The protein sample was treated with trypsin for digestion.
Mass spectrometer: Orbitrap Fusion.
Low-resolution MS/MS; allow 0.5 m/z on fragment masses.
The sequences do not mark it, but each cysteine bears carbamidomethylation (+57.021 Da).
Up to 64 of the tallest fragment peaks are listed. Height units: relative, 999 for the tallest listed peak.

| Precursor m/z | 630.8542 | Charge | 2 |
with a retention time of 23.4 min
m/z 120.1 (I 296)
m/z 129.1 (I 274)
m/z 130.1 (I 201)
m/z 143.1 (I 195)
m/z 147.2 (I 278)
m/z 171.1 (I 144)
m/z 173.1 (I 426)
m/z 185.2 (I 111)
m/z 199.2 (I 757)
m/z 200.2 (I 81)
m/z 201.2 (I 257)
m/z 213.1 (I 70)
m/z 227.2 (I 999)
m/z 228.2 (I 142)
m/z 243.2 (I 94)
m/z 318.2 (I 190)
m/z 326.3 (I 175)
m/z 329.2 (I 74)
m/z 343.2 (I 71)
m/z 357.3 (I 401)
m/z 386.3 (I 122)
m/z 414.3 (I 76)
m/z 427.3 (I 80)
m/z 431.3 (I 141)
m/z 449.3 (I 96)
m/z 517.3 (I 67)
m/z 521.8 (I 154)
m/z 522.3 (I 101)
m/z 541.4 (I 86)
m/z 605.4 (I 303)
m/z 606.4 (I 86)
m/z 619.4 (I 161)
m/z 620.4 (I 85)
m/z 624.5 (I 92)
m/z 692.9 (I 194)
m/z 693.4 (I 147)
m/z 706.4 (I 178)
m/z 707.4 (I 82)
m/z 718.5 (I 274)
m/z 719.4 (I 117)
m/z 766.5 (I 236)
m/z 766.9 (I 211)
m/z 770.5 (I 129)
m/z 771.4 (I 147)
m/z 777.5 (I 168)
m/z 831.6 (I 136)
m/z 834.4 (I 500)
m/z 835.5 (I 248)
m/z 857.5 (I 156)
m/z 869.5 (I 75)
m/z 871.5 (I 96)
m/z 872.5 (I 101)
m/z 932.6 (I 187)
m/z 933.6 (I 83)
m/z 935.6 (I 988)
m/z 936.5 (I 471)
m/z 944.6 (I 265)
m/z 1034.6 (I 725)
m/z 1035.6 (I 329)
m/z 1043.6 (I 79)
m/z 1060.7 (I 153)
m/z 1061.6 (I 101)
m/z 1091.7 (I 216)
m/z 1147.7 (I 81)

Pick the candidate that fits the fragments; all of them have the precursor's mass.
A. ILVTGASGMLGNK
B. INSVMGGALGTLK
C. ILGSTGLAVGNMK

A; ILVTGASGMLGNK. b and y ions that find a matching peak: 14 for A, 5 for B and 8 for C.

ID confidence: confident, 99%
Identified fragments: 227.2 b(2) | 935.6 y(10) | 199.2 a(2) | 1034.6 y(11) | 834.4 y(9) | 936.5 y(10)+i | 1035.6 y(11)+i | 147.2 y(1) | 129.1 y(1)-H2O | 835.5 y(9)+i | 318.2 y(3) | 706.4 y(7) | 326.3 b(3) | 777.5 y(8) | 619.4 y(6) | 431.3 y(4) | 243.2 y(2)-H2O | 624.5 b(7)-H2O | 620.4 y(6)+i | 707.4 y(7)+i | 1147.7 y(12) | 427.3 b(4) | 414.3 y(4)-NH3